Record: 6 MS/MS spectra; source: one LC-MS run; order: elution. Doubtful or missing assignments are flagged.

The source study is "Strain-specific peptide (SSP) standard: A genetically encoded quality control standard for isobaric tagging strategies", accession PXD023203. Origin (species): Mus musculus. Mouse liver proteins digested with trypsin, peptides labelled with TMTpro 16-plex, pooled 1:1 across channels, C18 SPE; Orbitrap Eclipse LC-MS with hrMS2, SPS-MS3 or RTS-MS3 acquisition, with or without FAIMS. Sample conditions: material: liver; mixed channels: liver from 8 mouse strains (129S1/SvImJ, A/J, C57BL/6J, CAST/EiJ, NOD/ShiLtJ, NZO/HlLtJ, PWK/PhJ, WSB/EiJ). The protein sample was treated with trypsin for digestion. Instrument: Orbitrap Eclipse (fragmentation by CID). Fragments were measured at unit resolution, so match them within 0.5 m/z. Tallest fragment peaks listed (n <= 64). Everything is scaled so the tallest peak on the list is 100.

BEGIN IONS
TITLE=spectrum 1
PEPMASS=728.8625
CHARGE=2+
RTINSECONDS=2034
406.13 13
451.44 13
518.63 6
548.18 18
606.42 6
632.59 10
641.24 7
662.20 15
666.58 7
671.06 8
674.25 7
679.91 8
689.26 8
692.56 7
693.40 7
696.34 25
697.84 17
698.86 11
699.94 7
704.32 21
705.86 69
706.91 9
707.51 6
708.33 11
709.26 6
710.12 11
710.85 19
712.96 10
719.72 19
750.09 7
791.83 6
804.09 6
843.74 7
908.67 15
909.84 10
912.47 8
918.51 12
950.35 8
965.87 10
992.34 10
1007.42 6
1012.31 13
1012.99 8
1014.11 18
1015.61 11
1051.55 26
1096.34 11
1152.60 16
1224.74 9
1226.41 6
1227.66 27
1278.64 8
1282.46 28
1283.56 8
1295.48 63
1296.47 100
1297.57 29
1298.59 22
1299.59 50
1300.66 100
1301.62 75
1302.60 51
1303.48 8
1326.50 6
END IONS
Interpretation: (+304.21)-TTS(+27.99)AGTGGMWR
Reliability: 35%
Alternative assignments: (+304.21)-TT(+27.99)SAGTGGMWR [5%]
Neutral mass: 1455.710 Da
Identified fragments for the leading candidate:
mz,ion
406.13,b1
606.42,y5
689.26,y6-H2O
693.40,b4
719.72,precursor-H2O 2+
950.35,y9
1051.55,y10
1096.34,b9
1282.46,b10
1283.56,b10 iso1

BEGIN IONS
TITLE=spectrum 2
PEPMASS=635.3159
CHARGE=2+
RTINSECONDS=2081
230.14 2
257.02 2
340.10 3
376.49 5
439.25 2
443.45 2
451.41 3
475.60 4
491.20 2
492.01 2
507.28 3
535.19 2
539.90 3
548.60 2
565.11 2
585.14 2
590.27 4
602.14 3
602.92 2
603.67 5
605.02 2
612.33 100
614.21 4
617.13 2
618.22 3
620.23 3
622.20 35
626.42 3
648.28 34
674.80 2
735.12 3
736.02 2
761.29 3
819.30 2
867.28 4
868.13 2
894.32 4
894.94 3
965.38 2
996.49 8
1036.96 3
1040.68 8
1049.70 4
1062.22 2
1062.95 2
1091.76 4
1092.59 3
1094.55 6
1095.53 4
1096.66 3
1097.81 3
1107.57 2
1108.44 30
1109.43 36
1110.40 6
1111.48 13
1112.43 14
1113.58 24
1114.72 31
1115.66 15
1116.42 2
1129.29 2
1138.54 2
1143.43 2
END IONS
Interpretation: (+304.21)-AMDNMT(+27.99)VR
Reliability: 90%
Alternative assignments: none close
Neutral mass: 1268.617 Da
Identified fragments:
mz,ion
507.28,b2
622.20,b3
626.42,precursor-H2O 2+
648.28,y5
867.28,b5
868.13,b5 iso1
894.32,y7
996.49,b6

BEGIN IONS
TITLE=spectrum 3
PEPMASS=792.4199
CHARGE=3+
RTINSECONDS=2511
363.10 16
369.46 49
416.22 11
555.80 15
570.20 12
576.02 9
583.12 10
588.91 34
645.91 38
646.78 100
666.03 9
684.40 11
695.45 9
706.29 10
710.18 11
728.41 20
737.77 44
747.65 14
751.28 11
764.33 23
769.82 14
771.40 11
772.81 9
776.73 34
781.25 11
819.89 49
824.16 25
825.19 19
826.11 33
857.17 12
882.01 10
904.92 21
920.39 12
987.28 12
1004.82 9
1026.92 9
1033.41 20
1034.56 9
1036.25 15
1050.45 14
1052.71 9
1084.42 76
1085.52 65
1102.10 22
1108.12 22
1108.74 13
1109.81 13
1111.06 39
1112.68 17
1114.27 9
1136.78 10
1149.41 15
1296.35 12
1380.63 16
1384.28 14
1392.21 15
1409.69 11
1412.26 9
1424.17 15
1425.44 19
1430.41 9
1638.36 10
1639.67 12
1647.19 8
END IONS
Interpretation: (+304.21)-K(+304.21)PGPGMN(+0.98)GAVEPC(+57.02)AQPR
Reliability: 95%
Alternative assignments: none close
Neutral mass: 2374.238 Da
Identified fragments:
mz,ion
369.46,b1 2+
588.91,b6 2+
646.78,b7 2+
666.03,y12 2+ or b8-H2O 2+
728.41,y6
737.77,b1
771.40,y15 2+
819.89,y16 2+
1052.71,b15 2+
1084.42,y10
1085.52,y10 iso1

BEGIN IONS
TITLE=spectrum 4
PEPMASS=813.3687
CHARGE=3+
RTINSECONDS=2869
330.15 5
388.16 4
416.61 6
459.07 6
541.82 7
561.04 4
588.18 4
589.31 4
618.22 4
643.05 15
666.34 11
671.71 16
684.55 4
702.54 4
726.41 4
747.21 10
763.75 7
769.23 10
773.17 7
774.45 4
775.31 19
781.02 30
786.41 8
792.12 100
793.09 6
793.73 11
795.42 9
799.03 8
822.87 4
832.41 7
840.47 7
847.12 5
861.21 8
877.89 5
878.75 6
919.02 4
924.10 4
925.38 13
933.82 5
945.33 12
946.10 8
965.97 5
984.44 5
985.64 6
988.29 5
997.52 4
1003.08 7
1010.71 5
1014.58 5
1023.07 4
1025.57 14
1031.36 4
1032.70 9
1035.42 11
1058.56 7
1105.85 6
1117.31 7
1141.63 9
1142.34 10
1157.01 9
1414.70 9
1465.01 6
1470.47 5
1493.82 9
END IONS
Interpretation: (+304.21)-M(+15.99)HSVGIC(+47.98)GSDVHYWEHGR
Reliability: 85%
Alternative assignments: none close
Neutral mass: 2437.084 Da
Identified fragments:
mz,ion
388.16,b4 2+
416.61,b5 2+
643.05,y10 2+
666.34,y5-H2O
671.71,y11 2+
747.21,y12 2+
775.31,b4
877.89,b13 2+
925.38,y16 2+
945.33,b6
984.44,y7
1035.42,b15 2+

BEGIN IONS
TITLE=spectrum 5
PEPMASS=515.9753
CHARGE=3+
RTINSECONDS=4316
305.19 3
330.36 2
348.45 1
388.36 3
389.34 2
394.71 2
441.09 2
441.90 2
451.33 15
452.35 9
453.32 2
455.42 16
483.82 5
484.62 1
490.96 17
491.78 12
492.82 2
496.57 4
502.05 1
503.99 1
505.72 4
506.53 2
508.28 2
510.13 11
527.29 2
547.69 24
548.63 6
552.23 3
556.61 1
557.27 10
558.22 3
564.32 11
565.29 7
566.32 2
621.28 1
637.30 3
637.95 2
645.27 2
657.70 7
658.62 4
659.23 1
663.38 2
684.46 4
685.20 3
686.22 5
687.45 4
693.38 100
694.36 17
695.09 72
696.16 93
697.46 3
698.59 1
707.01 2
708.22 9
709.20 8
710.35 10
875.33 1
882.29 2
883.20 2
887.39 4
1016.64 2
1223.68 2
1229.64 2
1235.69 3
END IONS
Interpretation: (+304.21)-FDSQTVLK(+304.21)
Reliability: 20%
Alternative assignments: (+304.21)-FNT(+27.99)TSVIK(+304.21) [20%]; (+304.21)-FNTTS(+27.99)VIK(+304.21) [10%]; (+304.21)-FWVNMIK(+304.21) [5%]
Neutral mass: 1544.904 Da
Identified fragments for the leading candidate:
mz,ion
451.33,y1
510.13,precursor-H2O 3+
547.69,y7 2+
564.32,y2
663.38,y3

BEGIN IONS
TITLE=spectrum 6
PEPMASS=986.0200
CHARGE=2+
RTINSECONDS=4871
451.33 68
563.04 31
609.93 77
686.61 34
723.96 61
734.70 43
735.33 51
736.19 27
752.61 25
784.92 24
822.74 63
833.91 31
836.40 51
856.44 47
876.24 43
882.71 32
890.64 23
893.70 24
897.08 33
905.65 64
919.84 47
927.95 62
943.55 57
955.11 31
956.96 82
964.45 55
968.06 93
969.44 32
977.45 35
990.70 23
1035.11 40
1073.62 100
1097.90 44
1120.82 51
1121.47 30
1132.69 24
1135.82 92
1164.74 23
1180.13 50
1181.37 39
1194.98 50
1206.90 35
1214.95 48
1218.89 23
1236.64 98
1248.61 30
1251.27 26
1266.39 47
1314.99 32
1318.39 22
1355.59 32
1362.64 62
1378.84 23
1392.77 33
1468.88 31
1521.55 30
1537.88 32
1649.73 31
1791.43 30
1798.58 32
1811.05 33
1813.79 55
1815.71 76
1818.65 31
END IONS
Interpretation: (+304.21)-EEGDS(+27.99)WVLNGTK(+304.21)
Reliability: 75%
Alternative assignments: none close
Neutral mass: 1970.025 Da
Identified fragments:
mz,ion
451.33,y1
735.33,b4
736.19,b4 iso1
836.40,y5
1121.47,y7
1236.64,y8
1248.61,b8
1362.64,b9
1537.88,y11